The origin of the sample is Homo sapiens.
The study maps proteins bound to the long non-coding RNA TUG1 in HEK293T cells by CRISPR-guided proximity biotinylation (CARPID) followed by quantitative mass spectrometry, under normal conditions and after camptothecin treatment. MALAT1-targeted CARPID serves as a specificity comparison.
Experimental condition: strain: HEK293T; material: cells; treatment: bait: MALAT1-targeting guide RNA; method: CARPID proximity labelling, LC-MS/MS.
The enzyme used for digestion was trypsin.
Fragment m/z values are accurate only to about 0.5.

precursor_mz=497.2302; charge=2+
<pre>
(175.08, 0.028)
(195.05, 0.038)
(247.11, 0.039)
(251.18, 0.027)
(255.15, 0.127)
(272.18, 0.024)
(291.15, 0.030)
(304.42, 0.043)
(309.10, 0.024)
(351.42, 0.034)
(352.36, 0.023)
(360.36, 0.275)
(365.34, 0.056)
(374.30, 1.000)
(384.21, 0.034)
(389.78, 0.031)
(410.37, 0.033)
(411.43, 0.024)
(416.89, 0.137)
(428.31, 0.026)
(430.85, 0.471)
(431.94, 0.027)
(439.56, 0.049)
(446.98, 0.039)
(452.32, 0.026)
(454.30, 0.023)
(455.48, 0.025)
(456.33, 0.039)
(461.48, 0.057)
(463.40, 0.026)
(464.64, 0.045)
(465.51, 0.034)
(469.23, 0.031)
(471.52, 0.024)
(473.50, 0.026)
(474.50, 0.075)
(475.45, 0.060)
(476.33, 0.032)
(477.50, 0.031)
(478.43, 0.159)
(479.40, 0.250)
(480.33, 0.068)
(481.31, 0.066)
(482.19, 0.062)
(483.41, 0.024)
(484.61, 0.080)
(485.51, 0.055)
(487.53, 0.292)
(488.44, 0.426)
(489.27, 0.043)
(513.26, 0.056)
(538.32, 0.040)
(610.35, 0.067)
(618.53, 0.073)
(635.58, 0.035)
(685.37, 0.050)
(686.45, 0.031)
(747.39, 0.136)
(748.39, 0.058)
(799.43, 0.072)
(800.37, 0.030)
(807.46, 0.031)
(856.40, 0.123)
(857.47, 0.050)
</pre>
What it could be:
- HGNFGPHLD [99%]
PTMs: none | Molecular formula: C44H60N14O13 | Calculated mass: 992.4464 Da | Explained intensity: 50% | Backbone bonds with an ion: 8 of 8 | From protein: Sex comb on midleg-like protein 2 (SCML2, Q9UQR0) | Position in protein: 364-372 | Species: Homo sapiens | Precursor neutral mass: 992.446 Da | Cleavage: one end was not made by the enzyme | Order not shown by the fragments: none
Annotation: {"b7^2": 374.30, "b8^2": 430.85, "parent-H2O^2": 488.44, "b7": 747.39, "y8": 856.40, "y7": 799.43, "b6": 610.35, "b7 13C": 748.39, "b5": 513.26, "y6": 685.37, "y8 13C": 857.47, "y5": 538.32, "y2": 247.11, "b4": 456.33, "b2": 195.05, "y3": 384.21, "b3-H2O": 291.15, "y7 13C": 800.37, "b3": 309.10}